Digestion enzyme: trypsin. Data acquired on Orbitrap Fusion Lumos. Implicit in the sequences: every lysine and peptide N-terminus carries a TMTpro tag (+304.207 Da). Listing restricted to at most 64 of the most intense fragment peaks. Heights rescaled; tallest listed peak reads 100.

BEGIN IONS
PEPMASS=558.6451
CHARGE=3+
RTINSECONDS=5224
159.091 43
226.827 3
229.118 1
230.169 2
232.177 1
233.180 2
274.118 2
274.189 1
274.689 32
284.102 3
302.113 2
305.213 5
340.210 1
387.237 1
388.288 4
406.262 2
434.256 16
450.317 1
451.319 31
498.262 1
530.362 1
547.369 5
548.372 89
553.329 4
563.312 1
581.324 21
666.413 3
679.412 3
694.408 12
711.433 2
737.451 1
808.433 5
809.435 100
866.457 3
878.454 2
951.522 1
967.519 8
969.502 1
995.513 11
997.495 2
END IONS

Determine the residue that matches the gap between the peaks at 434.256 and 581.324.
Here the gap is 147.068, a match for phenylalanine (F) with its residue mass of 147.068.

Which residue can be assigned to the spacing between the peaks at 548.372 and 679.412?
The interval measures 131.040 and matches methionine (M), residue mass 131.040.

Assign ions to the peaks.
451.319 y1; 548.372 y2; 274.689 y2++; 679.412 y3; 340.210 y3++; 434.256 b1; 581.324 b2; 694.408 b3; 809.435 b4; 995.513 b5; 530.362 y2-H2O; 563.312 b2-H2O; 406.262 a1; 553.329 a2; 666.413 a3; 967.519 a5; 229.118 int(LD); 274.118 int(DW-CO); 302.113 int(DW); 159.091 imm W; 305.213 whole tag

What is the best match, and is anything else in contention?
{"EFLDWMPK": 0.99}

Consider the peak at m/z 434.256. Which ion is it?
mz=434.256; ion=b1; description=the first residue (E), charge 1+

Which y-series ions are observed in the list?
y1, y2 and y3.

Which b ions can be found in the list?
b1, b2, b3, b4 and b5.

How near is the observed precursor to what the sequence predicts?
Calc. m/z 558.6454, error -0.6 ppm.